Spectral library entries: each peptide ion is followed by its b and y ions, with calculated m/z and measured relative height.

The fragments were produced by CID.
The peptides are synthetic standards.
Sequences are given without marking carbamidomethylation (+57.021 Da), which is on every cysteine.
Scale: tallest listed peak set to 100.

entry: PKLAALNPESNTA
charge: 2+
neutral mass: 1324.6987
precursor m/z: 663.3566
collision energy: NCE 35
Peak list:
226.1550 5 (b2)
339.2391 5 (b3)
392.1776 3 (y4)
410.2762 11 (b4)
467.7715 2 (b9^2+)
481.3133 14 (b5)
511.2875 8 (b10^2+)
521.2202 2 (y5)
568.3090 7 (b11^2+)
594.3973 58 (b6)
614.8303 1 (y12^2+)
618.2729 100 (y6)
708.4403 77 (b7)
732.3159 27 (y7)
805.4930 3 (b8)
845.4000 6 (y8)
916.4371 8 (y9)
934.5356 20 (b9)
987.4742 3 (y10)
1021.5677 9 (b10)
1100.5582 5 (y11)
1135.6106 10 (b11)

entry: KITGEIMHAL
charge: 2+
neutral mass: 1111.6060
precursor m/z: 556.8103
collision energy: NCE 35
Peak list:
203.1390 5 (y2)
242.1863 8 (b2)
340.1979 14 (y3)
343.2340 3 (b3)
357.1862 2 (y6^2+)
387.2149 2 (b7^2+)
400.2554 2 (b4)
436.2207 2 (y8^2+)
455.7444 98 (b8^2+)
471.2384 12 (y4)
491.2629 100 (b9^2+)
492.7628 6 (y9^2+)
529.2980 13 (b5)
584.3225 10 (y5)
642.3821 12 (b6)
713.3651 3 (y6)
770.3865 17 (y7)
773.4226 31 (b7)
871.4342 74 (y8)
910.4815 15 (b8)
981.5186 3 (b9)
984.5182 36 (y9)

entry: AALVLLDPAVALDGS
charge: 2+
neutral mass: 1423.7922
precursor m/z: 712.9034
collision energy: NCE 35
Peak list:
256.1656 4 (b3)
278.0983 9 (y3)
355.2340 11 (b4)
391.1823 9 (y4)
462.2195 25 (y5)
468.3181 18 (b5)
561.2878 5 (y6)
581.4021 100 (b6)
632.3250 15 (y7)
696.4291 45 (b7)
729.3777 29 (y8)
793.4818 4 (b8)
844.4047 100 (y9)
864.5189 5 (b9)
957.4888 15 (y10)
963.5873 60 (b10)
1034.6245 16 (b11)
1070.5729 16 (y11)
1147.7085 29 (b12)
1169.6412 2 (y12)

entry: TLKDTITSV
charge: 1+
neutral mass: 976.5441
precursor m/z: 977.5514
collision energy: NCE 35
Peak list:
343.2340 2 (b3)
458.2609 38 (b4)
559.3086 37 (b5)
672.3926 100 (b6)
763.4196 41 (y7)
773.4404 61 (b7)
860.4724 77 (b8)
876.5037 1 (y8)

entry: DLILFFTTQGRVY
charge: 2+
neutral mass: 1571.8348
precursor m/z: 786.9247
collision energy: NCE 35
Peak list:
281.1496 5 (y2)
342.2024 5 (b3)
412.7167 2 (y7^2+)
437.2507 4 (y3)
455.2864 6 (b4)
494.2722 10 (y4)
559.7851 1 (y9^2+)
602.3548 9 (b5)
616.3271 3 (y10^2+)
622.3307 5 (y5)
646.8535 93 (b11^2+)
672.8691 4 (y11^2+)
696.3877 100 (b12^2+)
723.3784 8 (y6)
729.4112 18 (y12^2+)
749.4232 9 (b6)
824.4261 4 (y7)
850.4709 7 (b7)
951.5186 6 (b8)
971.4945 6 (y8)
1079.5771 8 (b9)
1118.5629 4 (y9)
1136.5986 5 (b10)
1231.6470 2 (y10)
1292.6997 18 (b11)
1391.7682 4 (b12)

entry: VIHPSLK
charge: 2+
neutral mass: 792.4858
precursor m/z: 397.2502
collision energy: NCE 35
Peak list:
147.1128 3 (y1)
213.1598 22 (b2)
291.1739 68 (y5^2+)
347.2289 5 (y3)
347.7159 13 (y6^2+)
350.2187 28 (b3)
444.2816 36 (y4)
581.3406 100 (y5)
647.3875 6 (b6)
694.4246 3 (y6)

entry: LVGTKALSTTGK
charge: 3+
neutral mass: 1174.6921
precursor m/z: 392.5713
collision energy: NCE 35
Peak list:
213.1598 18 (b2)
385.7422 1 (b8^2+)
482.2771 100 (y10^2+)
493.2617 1 (y5)
531.8113 11 (y11^2+)

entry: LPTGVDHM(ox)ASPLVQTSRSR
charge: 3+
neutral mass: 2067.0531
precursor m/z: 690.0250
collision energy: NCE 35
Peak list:
468.2816 11 (b5)
522.3015 11 (y9^2+)
565.8174 22 (y10^2+)
583.3086 28 (b6)
601.3360 22 (y11^2+)
618.3081 6 (b12^2+)
667.8423 17 (b13^2+)
674.8537 22 (y12^2+)
720.3675 11 (b7)
743.3832 100 (y13^2+)
800.8967 67 (y14^2+)
850.4308 17 (y15^2+)
878.9416 50 (y16^2+)
929.4655 83 (y17^2+)
946.5428 6 (y8)
977.9918 17 (y18^2+)

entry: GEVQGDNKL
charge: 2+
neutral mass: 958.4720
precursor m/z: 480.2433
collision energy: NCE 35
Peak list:
187.0713 25 (b2)
260.1969 8 (y2)
286.1397 39 (b3)
337.6770 5 (y6^2+)
374.2398 17 (y3)
387.2112 100 (y7^2+)
414.1983 65 (b4)
451.7325 4 (y8^2+)
471.2198 77 (b5)
489.2667 8 (y4)
546.2882 85 (y5)
586.2467 12 (b6)
674.3468 60 (y6)
700.2897 9 (b7)
773.4152 31 (y7)
828.3846 45 (b8)